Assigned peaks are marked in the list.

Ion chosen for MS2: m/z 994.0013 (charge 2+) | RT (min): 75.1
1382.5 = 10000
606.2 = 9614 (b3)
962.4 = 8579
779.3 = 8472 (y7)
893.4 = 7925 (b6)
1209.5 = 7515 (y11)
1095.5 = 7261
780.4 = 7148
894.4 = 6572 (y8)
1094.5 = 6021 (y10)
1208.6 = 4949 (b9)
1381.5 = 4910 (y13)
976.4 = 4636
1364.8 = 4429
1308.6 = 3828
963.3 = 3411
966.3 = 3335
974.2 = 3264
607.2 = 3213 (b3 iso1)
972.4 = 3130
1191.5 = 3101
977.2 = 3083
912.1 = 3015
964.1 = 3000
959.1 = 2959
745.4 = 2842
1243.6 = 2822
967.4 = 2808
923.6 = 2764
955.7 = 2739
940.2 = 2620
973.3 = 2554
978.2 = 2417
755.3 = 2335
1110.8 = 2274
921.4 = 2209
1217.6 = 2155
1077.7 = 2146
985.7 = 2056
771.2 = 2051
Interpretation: [+229.1629]-FNDATDVTDALGYVTR - 0.75

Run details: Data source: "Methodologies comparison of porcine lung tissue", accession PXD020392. Taxonomy: Sus scrofa domesticus. Experimental condition: material: lung tissue; tmt mix: control and hydrogen sulfide inhalation lung samples; fraction: fraction 4. Protein cleavage by trypsin. Instrument and fragmentation method: Orbitrap Fusion Lumos, CID. Fragment masses are of low resolution, good to about 0.5 m/z.